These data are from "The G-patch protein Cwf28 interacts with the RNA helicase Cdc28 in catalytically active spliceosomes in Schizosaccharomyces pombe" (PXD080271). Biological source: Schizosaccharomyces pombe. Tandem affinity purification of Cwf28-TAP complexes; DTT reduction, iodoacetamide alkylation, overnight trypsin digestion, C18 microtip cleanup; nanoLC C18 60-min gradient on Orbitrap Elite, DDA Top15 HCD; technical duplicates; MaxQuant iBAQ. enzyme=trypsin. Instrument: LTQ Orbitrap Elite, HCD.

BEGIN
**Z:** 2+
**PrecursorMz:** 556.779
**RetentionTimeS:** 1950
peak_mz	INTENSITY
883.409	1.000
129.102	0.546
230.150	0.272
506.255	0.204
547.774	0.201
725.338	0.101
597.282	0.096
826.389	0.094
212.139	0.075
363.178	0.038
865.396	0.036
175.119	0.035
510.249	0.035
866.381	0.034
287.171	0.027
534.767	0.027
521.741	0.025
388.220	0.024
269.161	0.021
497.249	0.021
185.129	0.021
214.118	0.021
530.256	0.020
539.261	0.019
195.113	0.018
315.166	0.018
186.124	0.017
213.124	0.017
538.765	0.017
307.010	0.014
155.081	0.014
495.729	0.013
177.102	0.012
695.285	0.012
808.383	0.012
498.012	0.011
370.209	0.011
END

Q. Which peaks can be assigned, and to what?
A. 175.12 y1, 186.12 int KG, 212.14 b2-H2O, 213.12 b2-NH3, 230.15 b2, 269.16 b3-H2O, 287.17 b3, 363.18 y3, 370.21 b4-H2O, 388.22 b4, 497.25 y9-H2O^2, 506.26 y9^2, 510.25 y4, 547.77 p-H2O^2, 597.28 y5, 725.34 y6, 808.38 y7-H2O, 826.39 y7, 865.40 y8-H2O, 866.38 y8-NH3, 883.41 y8

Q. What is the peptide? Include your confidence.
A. TKGTQSFGMR
Chance of being right: 99%

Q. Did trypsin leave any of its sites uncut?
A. 1, C-terminal to K2.

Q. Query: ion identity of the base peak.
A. m/z 883.409: y8, the last 8 residues (GTQSFGMR), charge 1+.